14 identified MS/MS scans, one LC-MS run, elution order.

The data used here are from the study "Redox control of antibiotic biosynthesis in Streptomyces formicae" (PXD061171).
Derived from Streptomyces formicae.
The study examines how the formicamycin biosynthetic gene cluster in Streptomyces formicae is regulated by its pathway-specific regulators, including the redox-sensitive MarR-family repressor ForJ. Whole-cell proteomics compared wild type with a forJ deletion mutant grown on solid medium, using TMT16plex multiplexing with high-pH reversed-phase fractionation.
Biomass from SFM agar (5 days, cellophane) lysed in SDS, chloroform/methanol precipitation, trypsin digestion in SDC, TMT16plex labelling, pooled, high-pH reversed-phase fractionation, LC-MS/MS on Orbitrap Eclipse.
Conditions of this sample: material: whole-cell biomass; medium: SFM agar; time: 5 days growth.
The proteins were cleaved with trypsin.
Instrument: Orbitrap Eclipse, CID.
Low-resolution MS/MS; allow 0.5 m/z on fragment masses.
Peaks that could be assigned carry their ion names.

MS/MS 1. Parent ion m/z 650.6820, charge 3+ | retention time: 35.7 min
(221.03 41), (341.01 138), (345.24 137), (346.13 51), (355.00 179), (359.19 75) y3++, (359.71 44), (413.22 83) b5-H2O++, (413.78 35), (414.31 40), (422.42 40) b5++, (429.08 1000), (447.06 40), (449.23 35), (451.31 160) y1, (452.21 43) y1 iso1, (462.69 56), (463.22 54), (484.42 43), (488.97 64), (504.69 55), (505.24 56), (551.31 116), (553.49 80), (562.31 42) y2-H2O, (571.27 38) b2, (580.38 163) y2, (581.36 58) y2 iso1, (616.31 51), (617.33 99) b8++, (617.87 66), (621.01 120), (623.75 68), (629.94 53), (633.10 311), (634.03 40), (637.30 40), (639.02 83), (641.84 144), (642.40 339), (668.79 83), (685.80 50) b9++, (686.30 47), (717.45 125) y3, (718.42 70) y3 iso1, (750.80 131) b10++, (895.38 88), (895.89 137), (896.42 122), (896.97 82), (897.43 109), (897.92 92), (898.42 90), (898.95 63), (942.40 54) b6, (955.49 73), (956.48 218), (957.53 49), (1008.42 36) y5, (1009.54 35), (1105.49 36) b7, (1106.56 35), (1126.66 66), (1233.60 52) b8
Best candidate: [TMTpro]-HEGNTVYQHEK[TMTpro]
Conf.: 0.99
PTMs: a TMTpro tag on the N-terminus and a TMTpro tag on K11
Matched intensity: 21%
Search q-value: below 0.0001
Protein match: Multimodular transpeptidase-transglycosylase (KY5_4042c, A0A291QB82)
Species: Streptomyces formicae

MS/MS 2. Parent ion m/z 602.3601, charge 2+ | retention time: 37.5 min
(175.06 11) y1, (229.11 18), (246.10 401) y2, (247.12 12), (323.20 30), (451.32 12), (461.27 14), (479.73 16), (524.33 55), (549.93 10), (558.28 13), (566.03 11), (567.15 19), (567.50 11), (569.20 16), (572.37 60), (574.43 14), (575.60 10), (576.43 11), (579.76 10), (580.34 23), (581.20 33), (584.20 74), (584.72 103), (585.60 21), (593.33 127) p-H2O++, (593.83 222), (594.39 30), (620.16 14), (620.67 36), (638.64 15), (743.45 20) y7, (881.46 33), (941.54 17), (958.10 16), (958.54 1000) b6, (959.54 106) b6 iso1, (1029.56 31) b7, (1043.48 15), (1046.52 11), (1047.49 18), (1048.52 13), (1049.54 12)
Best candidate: [TMTpro]-RLAPTDAR
Conf.: 0.95
PTMs: a TMTpro tag on the N-terminus
Matched intensity: 62%
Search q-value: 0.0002
Protein match: NADH-quinone oxidoreductase (KY5_4713, A0A291QDF5)
Species: Streptomyces formicae

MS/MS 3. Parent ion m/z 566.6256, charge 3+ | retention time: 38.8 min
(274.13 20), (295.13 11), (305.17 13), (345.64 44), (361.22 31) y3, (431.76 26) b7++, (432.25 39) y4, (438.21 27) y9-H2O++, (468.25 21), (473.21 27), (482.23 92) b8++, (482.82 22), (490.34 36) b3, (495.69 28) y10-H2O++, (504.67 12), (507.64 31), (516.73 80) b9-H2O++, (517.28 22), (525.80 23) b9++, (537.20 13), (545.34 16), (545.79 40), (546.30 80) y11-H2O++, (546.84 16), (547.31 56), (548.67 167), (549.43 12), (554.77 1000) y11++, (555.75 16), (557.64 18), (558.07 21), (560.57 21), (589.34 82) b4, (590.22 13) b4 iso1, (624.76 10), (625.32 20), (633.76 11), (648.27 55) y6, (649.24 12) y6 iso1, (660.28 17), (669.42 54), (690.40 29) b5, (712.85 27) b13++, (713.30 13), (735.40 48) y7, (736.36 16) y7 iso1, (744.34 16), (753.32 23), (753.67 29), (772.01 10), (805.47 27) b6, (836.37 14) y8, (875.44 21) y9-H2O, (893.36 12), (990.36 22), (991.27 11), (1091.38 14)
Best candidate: [TMTpro]-GGAVTDGTSTDASVR
Conf.: 0.99
PTMs: a TMTpro tag on the N-terminus
Matched intensity: 67%
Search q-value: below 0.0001
Protein match: O-methyltransferase (KY5_2405, A0A291Q7E9)
Species: Streptomyces formicae

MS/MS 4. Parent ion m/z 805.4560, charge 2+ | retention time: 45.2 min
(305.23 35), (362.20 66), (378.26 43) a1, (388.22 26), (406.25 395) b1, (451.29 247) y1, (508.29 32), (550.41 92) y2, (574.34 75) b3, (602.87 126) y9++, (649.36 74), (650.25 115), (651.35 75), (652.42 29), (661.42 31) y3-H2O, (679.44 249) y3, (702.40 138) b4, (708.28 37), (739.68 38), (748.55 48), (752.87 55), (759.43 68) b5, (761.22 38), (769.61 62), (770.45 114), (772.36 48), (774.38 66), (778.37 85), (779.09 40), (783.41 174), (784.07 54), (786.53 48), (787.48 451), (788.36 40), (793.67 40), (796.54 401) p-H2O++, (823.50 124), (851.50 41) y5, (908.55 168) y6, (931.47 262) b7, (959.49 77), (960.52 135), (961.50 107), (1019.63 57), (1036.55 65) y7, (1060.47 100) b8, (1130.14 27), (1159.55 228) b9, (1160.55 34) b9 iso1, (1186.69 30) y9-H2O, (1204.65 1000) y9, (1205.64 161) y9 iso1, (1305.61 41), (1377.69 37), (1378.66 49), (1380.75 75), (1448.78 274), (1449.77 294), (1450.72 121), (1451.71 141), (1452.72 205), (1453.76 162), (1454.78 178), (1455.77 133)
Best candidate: [TMTpro]-TPAQGGDEVK[TMTpro]
Conf.: 0.99
PTMs: a TMTpro tag on the N-terminus and a TMTpro tag on K10
Matched intensity: 49%
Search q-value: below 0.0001
Protein match: Chitosanase (KY5_6563c, A0A291QIP2)
Species: Streptomyces formicae

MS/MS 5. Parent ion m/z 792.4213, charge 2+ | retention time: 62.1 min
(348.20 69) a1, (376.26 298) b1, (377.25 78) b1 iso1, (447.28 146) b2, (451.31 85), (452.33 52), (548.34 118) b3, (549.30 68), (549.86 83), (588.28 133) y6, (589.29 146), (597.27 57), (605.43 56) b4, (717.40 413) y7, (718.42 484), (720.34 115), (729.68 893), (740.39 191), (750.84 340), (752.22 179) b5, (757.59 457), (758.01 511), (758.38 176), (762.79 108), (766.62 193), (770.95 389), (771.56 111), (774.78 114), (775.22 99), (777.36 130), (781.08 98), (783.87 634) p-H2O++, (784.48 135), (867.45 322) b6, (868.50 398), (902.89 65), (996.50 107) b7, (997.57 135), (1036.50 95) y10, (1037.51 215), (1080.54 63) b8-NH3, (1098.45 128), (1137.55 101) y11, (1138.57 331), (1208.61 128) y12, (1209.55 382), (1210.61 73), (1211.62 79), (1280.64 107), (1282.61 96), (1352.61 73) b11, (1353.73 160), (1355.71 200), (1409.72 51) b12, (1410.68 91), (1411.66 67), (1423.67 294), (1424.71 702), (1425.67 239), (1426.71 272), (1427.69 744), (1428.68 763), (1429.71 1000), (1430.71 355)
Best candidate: [TMTpro]-AATGFDETLAAGR
Conf.: 0.90
PTMs: a TMTpro tag on the N-terminus
Matched intensity: 20%
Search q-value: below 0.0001
Protein match: N-formylglutamate deformylase (KY5_0418, A0A291Q1S2)
Species: Streptomyces formicae

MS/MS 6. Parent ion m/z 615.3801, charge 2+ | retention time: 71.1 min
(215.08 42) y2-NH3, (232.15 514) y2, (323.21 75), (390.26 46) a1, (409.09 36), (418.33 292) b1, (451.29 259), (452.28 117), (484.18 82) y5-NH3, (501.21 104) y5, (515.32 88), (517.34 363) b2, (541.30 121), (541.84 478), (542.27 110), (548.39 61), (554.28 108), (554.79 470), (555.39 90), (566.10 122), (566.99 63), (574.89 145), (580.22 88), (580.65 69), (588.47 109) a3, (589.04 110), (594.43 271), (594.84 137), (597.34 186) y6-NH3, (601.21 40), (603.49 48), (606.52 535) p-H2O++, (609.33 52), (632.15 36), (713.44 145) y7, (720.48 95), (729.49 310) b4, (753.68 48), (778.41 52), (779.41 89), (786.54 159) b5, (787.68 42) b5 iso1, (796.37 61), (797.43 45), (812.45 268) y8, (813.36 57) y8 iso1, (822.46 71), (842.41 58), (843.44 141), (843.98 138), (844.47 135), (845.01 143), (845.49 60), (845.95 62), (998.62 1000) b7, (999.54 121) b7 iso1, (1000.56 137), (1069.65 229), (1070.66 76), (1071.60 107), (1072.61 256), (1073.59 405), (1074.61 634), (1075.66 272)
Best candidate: [TMTpro]-LVVLGPDGR
Conf.: 0.99
PTMs: a TMTpro tag on the N-terminus
Matched intensity: 40%
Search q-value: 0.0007
Protein match: 4-alpha-glucanotransferase (KY5_2788c, A0A291Q8G0)
Species: Streptomyces formicae

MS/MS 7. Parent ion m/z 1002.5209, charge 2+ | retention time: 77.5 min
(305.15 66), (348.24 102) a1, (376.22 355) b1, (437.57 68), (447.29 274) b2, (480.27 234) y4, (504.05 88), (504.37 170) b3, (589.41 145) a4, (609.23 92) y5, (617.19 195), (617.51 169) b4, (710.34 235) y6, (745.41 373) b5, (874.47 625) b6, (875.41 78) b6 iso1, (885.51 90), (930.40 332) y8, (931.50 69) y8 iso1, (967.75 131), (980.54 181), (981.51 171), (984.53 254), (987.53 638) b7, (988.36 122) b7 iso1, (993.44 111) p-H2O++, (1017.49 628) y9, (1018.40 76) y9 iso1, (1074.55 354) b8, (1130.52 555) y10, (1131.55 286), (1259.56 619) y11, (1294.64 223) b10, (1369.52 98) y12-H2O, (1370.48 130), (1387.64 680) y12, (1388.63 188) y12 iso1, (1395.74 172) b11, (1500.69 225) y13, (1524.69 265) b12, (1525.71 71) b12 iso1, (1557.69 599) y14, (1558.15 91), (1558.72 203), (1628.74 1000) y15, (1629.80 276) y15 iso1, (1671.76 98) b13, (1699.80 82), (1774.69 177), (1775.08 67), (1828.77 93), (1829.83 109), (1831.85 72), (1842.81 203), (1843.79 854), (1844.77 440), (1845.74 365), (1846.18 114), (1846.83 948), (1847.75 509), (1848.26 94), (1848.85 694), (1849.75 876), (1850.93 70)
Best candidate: [TMTpro]-AAGLQELSGYTEFSAR
Conf.: 0.99
PTMs: a TMTpro tag on the N-terminus
Matched intensity: 57%
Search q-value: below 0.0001
Protein match: Methyltransferase, putative (KY5_0156c, A0A291Q106)
Species: Streptomyces formicae

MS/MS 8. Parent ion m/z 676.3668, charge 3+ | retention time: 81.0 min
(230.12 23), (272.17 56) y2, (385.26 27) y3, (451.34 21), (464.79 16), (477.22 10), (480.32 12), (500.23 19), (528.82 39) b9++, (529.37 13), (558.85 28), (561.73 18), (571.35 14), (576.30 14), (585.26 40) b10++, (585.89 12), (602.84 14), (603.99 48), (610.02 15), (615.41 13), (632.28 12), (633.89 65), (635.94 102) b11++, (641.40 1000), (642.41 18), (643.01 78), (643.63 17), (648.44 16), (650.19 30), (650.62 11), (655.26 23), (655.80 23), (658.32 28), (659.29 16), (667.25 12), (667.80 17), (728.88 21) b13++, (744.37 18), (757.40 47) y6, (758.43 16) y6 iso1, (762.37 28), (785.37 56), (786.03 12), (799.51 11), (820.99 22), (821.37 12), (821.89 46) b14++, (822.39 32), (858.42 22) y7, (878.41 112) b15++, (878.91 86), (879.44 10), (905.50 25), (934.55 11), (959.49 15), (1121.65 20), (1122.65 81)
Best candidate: [TMTpro]-ATPPDAAAGLTGEWIPR
Conf.: 0.90
PTMs: a TMTpro tag on the N-terminus
Matched intensity: 20%
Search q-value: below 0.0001
Protein match: non-specific serine/threonine protein kinase (KY5_7659, A0A291QMD1)
Species: Streptomyces formicae

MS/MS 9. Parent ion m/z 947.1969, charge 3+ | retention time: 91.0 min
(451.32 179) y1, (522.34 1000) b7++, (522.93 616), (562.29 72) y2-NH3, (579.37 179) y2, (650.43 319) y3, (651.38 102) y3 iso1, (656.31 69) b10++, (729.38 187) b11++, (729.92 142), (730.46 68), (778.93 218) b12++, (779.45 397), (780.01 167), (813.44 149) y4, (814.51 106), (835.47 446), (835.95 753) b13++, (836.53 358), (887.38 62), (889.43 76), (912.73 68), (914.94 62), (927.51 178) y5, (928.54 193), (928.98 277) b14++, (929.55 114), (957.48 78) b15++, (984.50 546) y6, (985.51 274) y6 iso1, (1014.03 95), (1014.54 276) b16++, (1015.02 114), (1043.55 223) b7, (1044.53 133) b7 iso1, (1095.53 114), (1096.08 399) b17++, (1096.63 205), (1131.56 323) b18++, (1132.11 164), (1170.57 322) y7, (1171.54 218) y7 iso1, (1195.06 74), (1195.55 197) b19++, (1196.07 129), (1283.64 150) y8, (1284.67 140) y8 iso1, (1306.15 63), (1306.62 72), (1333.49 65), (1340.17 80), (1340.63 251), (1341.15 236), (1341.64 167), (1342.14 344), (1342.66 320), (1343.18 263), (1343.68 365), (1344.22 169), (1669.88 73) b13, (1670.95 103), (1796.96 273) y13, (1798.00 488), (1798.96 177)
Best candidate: [TMTpro]-AVAERPDPAVFVLWGNYAQK[TMTpro]
Conf.: 0.99
PTMs: a TMTpro tag on the N-terminus and a TMTpro tag on K20
Matched intensity: 51%
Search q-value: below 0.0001
Protein match: Uracil-DNA glycosylase (ung, A0A291Q3N1)
Species: Streptomyces formicae

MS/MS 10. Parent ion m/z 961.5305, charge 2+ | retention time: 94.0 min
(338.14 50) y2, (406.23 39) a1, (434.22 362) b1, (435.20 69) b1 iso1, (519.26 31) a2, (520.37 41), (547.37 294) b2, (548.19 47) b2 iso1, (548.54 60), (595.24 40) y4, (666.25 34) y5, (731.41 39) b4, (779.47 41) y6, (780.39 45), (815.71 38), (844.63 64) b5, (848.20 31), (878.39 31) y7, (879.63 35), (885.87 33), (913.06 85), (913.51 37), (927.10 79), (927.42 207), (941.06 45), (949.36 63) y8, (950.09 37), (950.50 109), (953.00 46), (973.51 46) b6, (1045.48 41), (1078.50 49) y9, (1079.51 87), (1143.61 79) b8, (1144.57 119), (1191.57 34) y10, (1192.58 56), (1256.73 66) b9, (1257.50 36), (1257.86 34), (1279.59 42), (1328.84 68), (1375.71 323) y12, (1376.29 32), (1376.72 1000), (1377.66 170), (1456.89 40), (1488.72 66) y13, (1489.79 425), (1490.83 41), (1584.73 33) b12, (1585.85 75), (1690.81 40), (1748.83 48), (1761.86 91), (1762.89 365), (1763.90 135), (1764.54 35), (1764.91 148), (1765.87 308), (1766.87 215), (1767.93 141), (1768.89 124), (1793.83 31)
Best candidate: [TMTpro]-ELPSLEAVLAQEYR
Conf.: 0.99
PTMs: a TMTpro tag on the N-terminus
Matched intensity: 28%
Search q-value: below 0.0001
Protein match: 3-hydroxyisobutyryl-CoA hydrolase (KY5_0408, A0A291Q1R3)
Species: Streptomyces formicae

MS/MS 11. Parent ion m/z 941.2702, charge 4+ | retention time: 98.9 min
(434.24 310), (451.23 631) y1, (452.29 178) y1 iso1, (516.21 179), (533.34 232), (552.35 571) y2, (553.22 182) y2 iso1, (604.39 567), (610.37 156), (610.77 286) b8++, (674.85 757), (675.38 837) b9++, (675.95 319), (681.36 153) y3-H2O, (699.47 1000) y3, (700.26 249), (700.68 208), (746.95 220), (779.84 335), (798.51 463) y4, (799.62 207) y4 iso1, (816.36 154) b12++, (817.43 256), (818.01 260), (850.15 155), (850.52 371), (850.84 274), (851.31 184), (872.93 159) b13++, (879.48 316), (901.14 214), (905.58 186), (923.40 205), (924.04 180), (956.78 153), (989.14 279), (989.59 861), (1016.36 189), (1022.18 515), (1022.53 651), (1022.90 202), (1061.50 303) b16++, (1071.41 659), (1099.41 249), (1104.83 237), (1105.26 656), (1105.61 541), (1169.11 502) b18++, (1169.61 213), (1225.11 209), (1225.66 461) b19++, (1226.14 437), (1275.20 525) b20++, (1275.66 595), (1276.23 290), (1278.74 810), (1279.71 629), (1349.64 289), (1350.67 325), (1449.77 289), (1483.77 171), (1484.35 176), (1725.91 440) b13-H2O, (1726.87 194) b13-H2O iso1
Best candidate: [TMTpro]-NLPQVHILEPGQLNTYDVLVSDDVVFTK[TMTpro]
Conf.: 0.90
PTMs: a TMTpro tag on the N-terminus and a TMTpro tag on K28
Matched intensity: 32%
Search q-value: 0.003
Protein match: Large ribosomal subunit protein uL4 (rplD, A0A291QEB1)
Species: Streptomyces formicae

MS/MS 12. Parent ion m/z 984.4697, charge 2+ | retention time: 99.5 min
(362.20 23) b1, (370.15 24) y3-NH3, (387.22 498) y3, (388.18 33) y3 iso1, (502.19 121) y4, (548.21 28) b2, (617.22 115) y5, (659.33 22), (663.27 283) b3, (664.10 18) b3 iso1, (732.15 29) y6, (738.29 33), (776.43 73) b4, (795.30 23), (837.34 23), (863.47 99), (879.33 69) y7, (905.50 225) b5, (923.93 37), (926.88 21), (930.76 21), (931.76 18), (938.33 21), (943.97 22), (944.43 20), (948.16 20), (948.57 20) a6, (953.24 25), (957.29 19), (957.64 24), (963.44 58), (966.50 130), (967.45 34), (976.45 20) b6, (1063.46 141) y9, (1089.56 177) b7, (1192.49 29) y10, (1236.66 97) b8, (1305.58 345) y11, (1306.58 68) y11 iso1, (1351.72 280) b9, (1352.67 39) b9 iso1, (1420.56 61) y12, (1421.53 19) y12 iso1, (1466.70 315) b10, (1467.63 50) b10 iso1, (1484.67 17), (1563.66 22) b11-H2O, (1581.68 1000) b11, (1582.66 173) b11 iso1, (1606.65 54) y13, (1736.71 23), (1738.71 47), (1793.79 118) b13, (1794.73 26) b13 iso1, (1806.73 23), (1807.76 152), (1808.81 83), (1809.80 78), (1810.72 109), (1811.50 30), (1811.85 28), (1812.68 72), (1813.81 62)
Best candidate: [TMTpro]-GWDLEALFDDDPDR
Conf.: 0.99
PTMs: a TMTpro tag on the N-terminus
Matched intensity: 77%
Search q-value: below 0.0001
Protein match: Malonyl CoA-acyl carrier protein transacylase (KY5_7337, A0A291QLM9)
Species: Streptomyces formicae

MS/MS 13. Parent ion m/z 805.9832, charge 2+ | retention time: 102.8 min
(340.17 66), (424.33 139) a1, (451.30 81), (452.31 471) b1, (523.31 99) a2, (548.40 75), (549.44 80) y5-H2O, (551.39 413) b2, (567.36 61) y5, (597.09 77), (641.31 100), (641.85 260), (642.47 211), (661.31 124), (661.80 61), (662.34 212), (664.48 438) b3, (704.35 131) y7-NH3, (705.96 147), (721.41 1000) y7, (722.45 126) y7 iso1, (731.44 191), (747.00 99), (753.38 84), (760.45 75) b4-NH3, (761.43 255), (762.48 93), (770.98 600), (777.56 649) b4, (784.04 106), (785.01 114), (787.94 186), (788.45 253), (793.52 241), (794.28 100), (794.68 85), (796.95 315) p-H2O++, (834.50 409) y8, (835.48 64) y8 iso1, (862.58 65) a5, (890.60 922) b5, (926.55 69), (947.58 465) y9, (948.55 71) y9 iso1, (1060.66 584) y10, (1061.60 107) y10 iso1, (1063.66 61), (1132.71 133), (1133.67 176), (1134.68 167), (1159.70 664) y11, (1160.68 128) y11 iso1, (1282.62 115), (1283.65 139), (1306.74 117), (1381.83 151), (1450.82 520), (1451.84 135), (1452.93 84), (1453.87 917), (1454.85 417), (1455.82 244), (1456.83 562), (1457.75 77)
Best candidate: [TMTpro]-FVLLLPGTSFGR
Conf.: 0.99
PTMs: a TMTpro tag on the N-terminus
Matched intensity: 49%
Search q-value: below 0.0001
Protein match: Fungal lipase-type domain-containing protein (KY5_0436c, A0A291Q1U2)
Species: Streptomyces formicae

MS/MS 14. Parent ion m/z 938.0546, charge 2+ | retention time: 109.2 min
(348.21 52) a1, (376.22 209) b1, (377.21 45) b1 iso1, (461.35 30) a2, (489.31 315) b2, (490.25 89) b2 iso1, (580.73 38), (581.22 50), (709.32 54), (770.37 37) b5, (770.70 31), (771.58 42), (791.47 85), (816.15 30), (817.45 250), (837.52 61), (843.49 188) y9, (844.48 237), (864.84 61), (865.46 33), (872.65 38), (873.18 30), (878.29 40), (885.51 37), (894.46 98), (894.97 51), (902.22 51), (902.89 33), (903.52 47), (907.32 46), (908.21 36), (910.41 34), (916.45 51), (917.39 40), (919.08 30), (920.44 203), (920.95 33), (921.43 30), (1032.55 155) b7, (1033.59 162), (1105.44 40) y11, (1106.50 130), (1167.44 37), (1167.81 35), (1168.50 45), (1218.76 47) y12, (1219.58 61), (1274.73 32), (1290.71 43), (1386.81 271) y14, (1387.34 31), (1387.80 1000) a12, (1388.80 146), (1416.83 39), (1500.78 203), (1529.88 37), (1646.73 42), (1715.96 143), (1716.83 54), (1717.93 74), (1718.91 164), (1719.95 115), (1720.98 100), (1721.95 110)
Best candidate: [TMTpro]-ALPALFDGALAAIATR
Conf.: 0.90
PTMs: a TMTpro tag on the N-terminus
Matched intensity: 40%
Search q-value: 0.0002
Protein match: Immediate-early protein 2 (KY5_6400c, A0A291QIN1)
Species: Streptomyces formicae